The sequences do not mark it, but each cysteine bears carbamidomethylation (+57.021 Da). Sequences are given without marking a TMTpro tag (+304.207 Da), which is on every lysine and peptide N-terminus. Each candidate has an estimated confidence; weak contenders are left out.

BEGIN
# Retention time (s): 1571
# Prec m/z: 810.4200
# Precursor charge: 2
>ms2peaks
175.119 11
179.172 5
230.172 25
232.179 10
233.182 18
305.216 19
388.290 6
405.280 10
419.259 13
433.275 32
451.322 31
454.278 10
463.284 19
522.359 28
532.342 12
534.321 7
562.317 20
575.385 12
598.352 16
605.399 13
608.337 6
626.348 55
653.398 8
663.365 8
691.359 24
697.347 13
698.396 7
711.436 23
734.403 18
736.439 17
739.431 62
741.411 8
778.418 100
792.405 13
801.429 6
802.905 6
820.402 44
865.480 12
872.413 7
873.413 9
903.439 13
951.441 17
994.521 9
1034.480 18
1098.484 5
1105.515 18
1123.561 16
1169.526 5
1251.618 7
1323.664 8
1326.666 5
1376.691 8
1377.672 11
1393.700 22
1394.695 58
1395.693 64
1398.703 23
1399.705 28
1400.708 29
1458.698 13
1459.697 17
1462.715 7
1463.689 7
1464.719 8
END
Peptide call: QEEEMM(ox)AK, 50%; else QEEEM(ox)MAK, 45%
Assigned peaks for the leading candidate:
* 451.322 = y1+
* 522.359 = y2+
* 433.275 = b1+
* 562.317 = b2+
* 691.359 = b3+
* 820.402 = b4+
* 951.441 = b5+
* 1098.484 = b6+
* 1169.526 = b7+
* 605.399 = y3-CH4SO+
* 736.439 = y4-CH4SO+
* 865.480 = y5-CH4SO+
* 994.521 = y6-CH4SO+
* 1123.561 = y7-CH4SO+
* 1034.480 = b6-CH4SO+
* 1105.515 = b7-CH4SO+
* 405.280 = a1+
* 534.321 = a2+
* 663.365 = a3+
* 792.405 = a4+
* 778.418 = parent-CH4SO++
* 305.216 = intact tag

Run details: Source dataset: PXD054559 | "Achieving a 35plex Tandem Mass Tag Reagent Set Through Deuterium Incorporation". Organism: Homo sapiens. Experimental condition: material: cells. The sample was digested using trypsin. Fragmentation mode: HCD.